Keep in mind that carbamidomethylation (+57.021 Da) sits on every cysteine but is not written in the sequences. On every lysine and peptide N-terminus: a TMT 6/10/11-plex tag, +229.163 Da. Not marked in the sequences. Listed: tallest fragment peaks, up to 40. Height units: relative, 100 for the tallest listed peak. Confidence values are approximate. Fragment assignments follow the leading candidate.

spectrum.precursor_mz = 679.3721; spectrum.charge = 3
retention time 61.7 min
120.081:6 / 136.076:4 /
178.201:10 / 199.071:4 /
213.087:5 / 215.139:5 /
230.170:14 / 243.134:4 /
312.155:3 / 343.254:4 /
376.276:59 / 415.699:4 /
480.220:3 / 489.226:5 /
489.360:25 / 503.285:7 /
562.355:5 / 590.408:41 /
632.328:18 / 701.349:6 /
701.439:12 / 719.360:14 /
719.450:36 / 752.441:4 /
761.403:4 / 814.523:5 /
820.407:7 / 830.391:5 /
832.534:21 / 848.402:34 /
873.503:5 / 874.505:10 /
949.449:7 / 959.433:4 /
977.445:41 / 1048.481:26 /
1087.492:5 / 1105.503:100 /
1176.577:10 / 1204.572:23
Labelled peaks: 376.276 is y(1) +K; 489.360 is y(2) +I; 590.408 is y(3) +T; 719.450 is y(4) +E; 832.534 is y(5) +I; 343.254 is b(1) +L; 503.285 is b(2) +C; 632.328 is b(3) +E; 719.360 is b(4) +S; 848.402 is b(5) +E; 977.445 is b(6) +E; 1048.481 is b(7) +A; 1105.503 is b(8) +G; 1204.572 is b(9) +V; 701.439 is y(4)-18; 814.523 is y(5)-18; 701.349 is b(4)-18; 830.391 is b(5)-18; 959.433 is b(6)-18; 1087.492 is b(8)-18; 820.407 is a(5); 949.449 is a(6); 1176.577 is a(9); 215.139 is int TI; 243.134 is int IE; 230.170 is intact tag
Likeliest peptide: LCESEEAGVIETIK 0.99
Modified residues: only the fixed ones | Error: +1.6 ppm | Explained intensity: 88% | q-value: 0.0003 | Protein match: Tetratricopeptide repeat protein 39C (Ttc39c, Q8VE09) | Location: 93-106 | Protein's organism: Mus musculus

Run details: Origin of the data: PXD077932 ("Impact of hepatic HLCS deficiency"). Sample: Mus musculus. Sample conditions: run type: fraction series; material: liver; genotype: Hlcs floxed; time: 24 h fasted; tmt mix: eGFP-injected control and iCre-injected Hlcs liver knockout; fraction: 15. enzyme=trypsin. MS2 spectra: HCD, acquired on Orbitrap Fusion Lumos.